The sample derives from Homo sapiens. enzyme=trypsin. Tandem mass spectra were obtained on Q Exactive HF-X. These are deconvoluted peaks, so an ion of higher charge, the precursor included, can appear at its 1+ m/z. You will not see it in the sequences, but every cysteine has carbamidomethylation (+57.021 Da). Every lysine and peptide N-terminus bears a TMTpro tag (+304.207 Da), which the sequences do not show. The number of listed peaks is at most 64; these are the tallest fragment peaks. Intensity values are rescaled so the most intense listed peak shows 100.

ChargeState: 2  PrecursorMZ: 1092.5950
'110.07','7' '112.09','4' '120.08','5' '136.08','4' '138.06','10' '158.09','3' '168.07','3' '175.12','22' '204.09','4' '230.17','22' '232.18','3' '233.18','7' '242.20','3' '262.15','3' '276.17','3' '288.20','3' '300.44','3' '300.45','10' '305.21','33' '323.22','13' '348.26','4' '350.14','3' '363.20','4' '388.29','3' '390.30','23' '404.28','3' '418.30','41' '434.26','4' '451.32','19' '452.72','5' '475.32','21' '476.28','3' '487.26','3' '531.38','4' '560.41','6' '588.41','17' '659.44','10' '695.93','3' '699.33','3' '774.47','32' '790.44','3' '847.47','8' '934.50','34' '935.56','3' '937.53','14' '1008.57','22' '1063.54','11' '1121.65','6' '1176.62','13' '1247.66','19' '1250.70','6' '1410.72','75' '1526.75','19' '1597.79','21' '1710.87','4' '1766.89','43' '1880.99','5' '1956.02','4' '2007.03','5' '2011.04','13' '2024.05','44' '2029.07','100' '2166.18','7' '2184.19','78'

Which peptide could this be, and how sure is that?
IGLADYALESGGASVISTR
Confidence: 99%

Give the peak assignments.
y1 at 175.12, y2 at 276.17, y3 at 363.20, y4 at 476.28, y8 at 790.44, y9 at 847.47, y10 at 934.50, y11 at 1063.54, y12 at 1176.62, y13 at 1247.66, y14 at 1410.72, y18 at 1766.89, b1 at 418.30, b2 at 475.32, b3 at 588.41, b4 at 659.44, b5 at 774.47, b6 at 937.53, b7 at 1008.57, b8 at 1121.65, b9 at 1250.70, y1-NH3 at 158.09, a1 at 390.30, a3 at 560.41, precursor at 2184.19, ADY internal at 350.14, imm R-NH3 at 112.09, imm Y at 136.08, whole tag at 305.21